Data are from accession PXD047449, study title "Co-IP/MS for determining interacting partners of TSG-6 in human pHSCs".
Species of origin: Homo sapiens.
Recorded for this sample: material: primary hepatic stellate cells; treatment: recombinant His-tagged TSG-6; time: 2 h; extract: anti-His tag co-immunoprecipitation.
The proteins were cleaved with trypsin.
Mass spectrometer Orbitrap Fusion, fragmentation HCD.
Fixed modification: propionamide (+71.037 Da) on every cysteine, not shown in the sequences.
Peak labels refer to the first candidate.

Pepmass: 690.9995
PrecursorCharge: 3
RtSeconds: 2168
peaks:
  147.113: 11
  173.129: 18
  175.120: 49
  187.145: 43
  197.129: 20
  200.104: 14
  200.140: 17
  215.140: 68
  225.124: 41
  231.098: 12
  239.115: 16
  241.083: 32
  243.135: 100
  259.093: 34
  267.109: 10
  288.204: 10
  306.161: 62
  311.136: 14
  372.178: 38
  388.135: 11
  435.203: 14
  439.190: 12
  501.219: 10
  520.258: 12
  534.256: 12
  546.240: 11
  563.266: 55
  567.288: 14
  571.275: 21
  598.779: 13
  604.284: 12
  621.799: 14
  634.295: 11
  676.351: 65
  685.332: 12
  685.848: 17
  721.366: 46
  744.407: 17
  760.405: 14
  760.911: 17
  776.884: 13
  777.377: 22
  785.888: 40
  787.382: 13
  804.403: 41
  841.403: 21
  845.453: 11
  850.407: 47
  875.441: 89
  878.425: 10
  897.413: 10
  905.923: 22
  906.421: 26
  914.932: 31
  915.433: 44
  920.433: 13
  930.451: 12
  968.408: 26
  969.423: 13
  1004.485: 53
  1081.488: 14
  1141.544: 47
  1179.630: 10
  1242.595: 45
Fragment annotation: y_1 = 175.120 | internal AQ = 200.104 | internal AK = 200.140 | a_2 = 215.140 | b_2-H2O = 225.124 | internal EE-CO = 231.098 | internal TH = 239.115 | internal EE-H2O = 241.083 | b_2 = 243.135 | internal EE = 259.093 | internal HE = 267.109 | y_2 = 306.161 | b_3 = 372.178 | internal EEE = 388.135 | y_3 = 435.203 | b_4 = 501.219 | b_9²⁺ = 534.256 | y_4-NH3 = 546.240 | y_4 = 563.266 | y_9²⁺ = 571.275 | b_10²⁺ = 598.779 | y_10²⁺ = 621.799 | b_11²⁺ = 634.295 | y_5 = 676.351 | y_11²⁺ = 685.848 | y_12²⁺ = 721.366 | y_13-H2O²⁺ = 776.884 | y_13-NH3²⁺ = 777.377 | y_13²⁺ = 785.888 | y_6-NH3 = 787.382 | y_6 = 804.403 | y_14-H2O²⁺ = 841.403 | y_14²⁺ = 850.407 | y_7 = 875.441 | y_15-H2O²⁺ = 905.923 | y_15-NH3²⁺ = 906.421 | y_15²⁺ = 914.932 | y_15²⁺ isotope = 915.433 | b_8 = 930.451 | y_8 = 1004.485 | y_9 = 1141.544 | y_10 = 1242.595
Best candidate: [Formyl]-TLEEEAKTHEAQIQEMR (very likely)
Modifications: formylation on the N-terminus
Elemental formula: C85H139N25O33S
Theoretical neutral mass: 2069.9688 Da
Explained intensity: 80%
Protein: Myosin-9 (MYH9, P35579)
Residues: 1175-1191
Precursor neutral mass: 2069.977 Da